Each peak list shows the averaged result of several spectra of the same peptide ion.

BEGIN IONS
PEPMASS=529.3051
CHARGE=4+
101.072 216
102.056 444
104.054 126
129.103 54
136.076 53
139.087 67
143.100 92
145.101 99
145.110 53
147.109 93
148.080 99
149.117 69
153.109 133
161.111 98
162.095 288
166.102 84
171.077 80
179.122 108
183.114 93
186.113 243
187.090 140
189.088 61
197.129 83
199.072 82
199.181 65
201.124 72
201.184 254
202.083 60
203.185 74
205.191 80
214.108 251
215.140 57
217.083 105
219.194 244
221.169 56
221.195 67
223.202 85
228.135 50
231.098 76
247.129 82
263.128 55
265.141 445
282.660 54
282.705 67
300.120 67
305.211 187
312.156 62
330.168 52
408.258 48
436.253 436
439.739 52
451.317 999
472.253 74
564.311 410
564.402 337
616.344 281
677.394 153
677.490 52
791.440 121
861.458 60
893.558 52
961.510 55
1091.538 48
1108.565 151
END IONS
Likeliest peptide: [iTRAQ8plex]-MQLNSTEISELIK[iTRAQ8plex] (very high)
Modifications: an iTRAQ 8-plex tag on the N-terminus and an iTRAQ 8-plex tag on K13; Protein's organism: Escherichia coli
Assignments: immonium Q at 101.07; immonium E at 102.06; immonium M at 104.05; y2++ at 282.71; cleaved tag at 305.21; internal-EIS-H2O at 312.16; internal-EIS at 330.17; a1 at 408.26; b1 at 436.25; y1 at 451.32; b2 at 564.31; y2 at 564.40; b3 at 677.39; y3 at 677.49; b4 at 791.44; y5 at 893.56; b6-H2O at 961.51; b7-NH3 at 1091.54; b7 at 1108.57

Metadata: Sample origin: Escherichia coli. The fragments were produced by HCD.